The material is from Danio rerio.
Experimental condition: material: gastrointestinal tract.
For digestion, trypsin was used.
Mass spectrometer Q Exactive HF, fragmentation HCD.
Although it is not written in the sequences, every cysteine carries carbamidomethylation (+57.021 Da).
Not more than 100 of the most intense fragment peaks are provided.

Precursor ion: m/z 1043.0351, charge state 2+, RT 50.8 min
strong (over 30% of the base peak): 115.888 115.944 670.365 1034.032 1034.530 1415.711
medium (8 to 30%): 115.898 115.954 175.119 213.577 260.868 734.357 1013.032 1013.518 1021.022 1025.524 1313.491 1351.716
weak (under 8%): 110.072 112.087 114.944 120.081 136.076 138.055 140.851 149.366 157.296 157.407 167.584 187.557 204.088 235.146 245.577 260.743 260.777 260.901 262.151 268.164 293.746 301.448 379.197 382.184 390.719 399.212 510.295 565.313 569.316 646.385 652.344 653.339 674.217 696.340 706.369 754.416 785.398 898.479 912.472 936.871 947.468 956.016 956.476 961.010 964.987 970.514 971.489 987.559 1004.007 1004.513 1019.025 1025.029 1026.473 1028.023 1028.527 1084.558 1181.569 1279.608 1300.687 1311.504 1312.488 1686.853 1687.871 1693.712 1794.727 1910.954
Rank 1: FSTGANRPGIWIDTGIHSR (50%); FSTGANRPGIWIDTGLHSR (50%)
The sequence fits with Ile and with Leu.
Measured neutral mass: 2084.056 Da
Fragment matches, taking the likeliest candidate: 175.119: y1 +R, 262.151: y2 +S, 399.212: y3 +H, 569.316: y5 +GI, 670.365: y6 +T, 785.398: y7 +D, 898.479: y8 +I, 1084.558: y9 +W, 1351.716: y12 +PGI, 754.416: y13^2 +R, 734.357: b7, 1300.687: b12, 1415.711: b13 +D, 1686.853: b16 +TGI, 912.472: b17^2 +H, 1910.954: b18 +S, 382.184: y3-NH3, 652.344: y6-H2O, 653.339: y6-NH3, 947.468: b18-NH3^2, 706.369: a7, 1034.032: precursor-H2O^2, 1034.530: precursor-NH3^2, 268.164: PGI internal, 110.072: immonium H, 112.087: immonium R-NH3, 120.081: immonium F, 1687.871: b16 isotope